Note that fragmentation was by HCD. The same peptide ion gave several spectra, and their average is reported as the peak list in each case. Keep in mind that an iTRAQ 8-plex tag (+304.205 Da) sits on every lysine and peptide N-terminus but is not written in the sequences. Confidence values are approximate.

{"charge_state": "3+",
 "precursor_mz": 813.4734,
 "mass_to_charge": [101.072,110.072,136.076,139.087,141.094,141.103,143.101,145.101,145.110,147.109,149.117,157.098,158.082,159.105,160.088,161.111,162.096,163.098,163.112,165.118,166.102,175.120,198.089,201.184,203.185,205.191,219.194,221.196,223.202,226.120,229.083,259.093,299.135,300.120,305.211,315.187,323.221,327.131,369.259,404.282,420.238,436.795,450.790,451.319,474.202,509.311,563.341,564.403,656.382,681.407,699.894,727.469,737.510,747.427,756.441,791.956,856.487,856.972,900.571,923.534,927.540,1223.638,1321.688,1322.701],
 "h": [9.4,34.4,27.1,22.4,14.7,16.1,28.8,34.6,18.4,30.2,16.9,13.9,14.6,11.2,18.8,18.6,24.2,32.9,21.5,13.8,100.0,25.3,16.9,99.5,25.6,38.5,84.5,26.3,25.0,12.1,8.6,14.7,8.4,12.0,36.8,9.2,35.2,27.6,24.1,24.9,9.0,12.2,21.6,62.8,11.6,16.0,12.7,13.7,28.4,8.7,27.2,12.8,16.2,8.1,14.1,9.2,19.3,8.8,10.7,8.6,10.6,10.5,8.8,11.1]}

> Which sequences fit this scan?
KYPQADSLAEYLK
Confidence: secure

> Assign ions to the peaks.
| m/z | ion |
|---|---|
| 101.072 | Imm-Q |
| 136.076 | Imm-Y |
| 305.211 | cleaved tag |
| 369.259 | b1^2 |
| 420.238 | y4-17^2 |
| 450.790 | b2^2 |
| 451.319 | y1 |
| 563.341 | b4^2 |
| 564.403 | y2 |
| 656.382 | b6^2 |
| 699.894 | b7^2 |
| 727.469 | y3 |
| 737.510 | b1 |
| 747.427 | b8-18^2 |
| 756.441 | b8^2 |
| 791.956 | b9^2 |
| 900.571 | b2 |
| 927.540 | y5 |

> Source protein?
Protease 3 (ptrA, P05458), residues 100 to 112.

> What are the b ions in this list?
b1, b2, b4, b6, b7, b8 and b9.

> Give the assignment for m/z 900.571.
The peak at m/z 900.571 is assigned to b2, which represents the first 2 residues (KY), charge 1+.